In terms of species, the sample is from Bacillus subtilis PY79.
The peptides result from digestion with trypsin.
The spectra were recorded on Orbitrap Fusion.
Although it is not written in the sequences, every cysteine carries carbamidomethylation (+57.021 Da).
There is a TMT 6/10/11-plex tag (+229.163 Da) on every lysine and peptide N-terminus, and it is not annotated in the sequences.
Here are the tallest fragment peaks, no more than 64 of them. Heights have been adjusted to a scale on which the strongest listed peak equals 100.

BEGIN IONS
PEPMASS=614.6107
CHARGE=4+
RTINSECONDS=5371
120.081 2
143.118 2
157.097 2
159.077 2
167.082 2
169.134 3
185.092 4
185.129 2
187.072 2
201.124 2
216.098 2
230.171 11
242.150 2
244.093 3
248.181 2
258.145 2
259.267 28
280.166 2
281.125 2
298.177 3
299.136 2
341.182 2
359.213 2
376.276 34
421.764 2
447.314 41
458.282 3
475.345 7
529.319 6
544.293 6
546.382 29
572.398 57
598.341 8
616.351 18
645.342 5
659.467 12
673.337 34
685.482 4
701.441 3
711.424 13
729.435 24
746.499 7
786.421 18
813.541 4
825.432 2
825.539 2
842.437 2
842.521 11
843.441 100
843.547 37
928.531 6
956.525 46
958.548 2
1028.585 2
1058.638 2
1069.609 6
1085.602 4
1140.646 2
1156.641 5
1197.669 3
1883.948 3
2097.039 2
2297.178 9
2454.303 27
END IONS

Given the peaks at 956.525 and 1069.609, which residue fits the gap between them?
A residue mass of 113.084, that of leucine or isoleucine (L/I), matches the observed gap of 113.084.

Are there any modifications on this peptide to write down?
Nope.

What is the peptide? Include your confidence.
EANELGILAGVTTNPSLVAK
Confidence in the match: 99%

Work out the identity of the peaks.
m/z 843.441: b6+
m/z 956.525: b7+
m/z 447.314: y2+
m/z 843.547: y6+
m/z 673.337: b4+
m/z 376.276: y1+
m/z 546.382: y3+
m/z 786.421: b5+
m/z 659.467: y4+
m/z 230.171: cleaved tag
m/z 746.499: y5+
m/z 1069.609: b8+
m/z 928.531: a7+
m/z 544.293: b3+
m/z 645.342: a4+
m/z 185.092: PS internal
m/z 244.093: NE internal
m/z 1197.669: b10+
m/z 298.177: PSL internal
m/z 825.539: y6-H2O+
m/z 280.166: PSL-H2O internal
m/z 1058.638: y8+
m/z 167.082: PS-H2O internal
m/z 157.097: GV internal
m/z 242.150: LAG internal
m/z 299.136: NPS internal
m/z 185.129: LA internal
m/z 1140.646: b9+
m/z 201.124: VT internal
m/z 216.098: TN internal
m/z 825.432: b6-H2O+
m/z 359.213: b1+
m/z 281.125: NPS-H2O internal
m/z 258.145: GVT internal

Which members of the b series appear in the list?
b1, b3, b4, b5, b6, b7, b8, b9 and b10.

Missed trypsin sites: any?
None.

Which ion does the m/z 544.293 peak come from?
m/z 544.293: b3+, the first 3 residues (EAN), charge 1+.